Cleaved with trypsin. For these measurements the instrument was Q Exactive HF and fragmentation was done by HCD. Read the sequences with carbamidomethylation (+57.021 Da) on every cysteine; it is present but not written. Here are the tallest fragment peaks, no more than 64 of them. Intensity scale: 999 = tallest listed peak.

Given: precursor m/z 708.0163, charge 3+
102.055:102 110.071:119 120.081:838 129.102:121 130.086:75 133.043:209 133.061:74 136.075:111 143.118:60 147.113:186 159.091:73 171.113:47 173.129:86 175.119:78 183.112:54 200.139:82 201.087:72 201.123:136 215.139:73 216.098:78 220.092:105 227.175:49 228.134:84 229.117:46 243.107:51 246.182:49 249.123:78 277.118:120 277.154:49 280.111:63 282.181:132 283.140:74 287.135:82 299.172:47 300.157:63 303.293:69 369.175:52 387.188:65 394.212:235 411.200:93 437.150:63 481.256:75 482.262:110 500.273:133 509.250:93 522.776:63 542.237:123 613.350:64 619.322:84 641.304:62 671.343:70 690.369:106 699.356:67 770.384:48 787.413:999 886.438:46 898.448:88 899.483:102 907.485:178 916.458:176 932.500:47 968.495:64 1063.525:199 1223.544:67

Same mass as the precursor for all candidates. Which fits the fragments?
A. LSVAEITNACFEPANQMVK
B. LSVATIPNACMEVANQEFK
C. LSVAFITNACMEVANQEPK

Best fit: A
b and y ions with a match: 13 for A, 2 for B and 2 for C.

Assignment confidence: 99%
Labelled peaks: y1 = 147.113 | y2 = 246.182 | y5 = 619.322 | y6 = 690.369 | y7 = 787.413 | y7++ = 394.212 | y8 = 916.458 | y9 = 1063.525 | y10 = 1223.544 | b2 = 201.123 | b5 = 500.273 | b6 = 613.350 | b9 = 899.483 | y1-H2O = 129.102 | y1-NH3 = 130.086 | y7-NH3 = 770.384 | y8-H2O = 898.448 | b2-H2O = 183.112 | b3-H2O = 282.181 | b5-H2O = 482.262 | a2 = 173.129 | int(VA-CO) = 143.118 | int(VA) = 171.113 | int(AE) = 201.087 | int(IT) = 215.139 | int(TN) = 216.098 | int(NQ) = 243.107 | int(FE-CO) = 249.123 | int(FE) = 277.118 | int(PAN) = 283.140 | int(TNA) = 287.135 | int(VAE) = 300.157 | int(SVAE) = 387.188 | int(PANQ) = 411.200 | int(CFE) = 437.150 | int(PANQM) = 542.237 | int(PANQMV) = 641.304 | immonium E = 102.055 | immonium F = 120.081 | immonium C(cam) = 133.043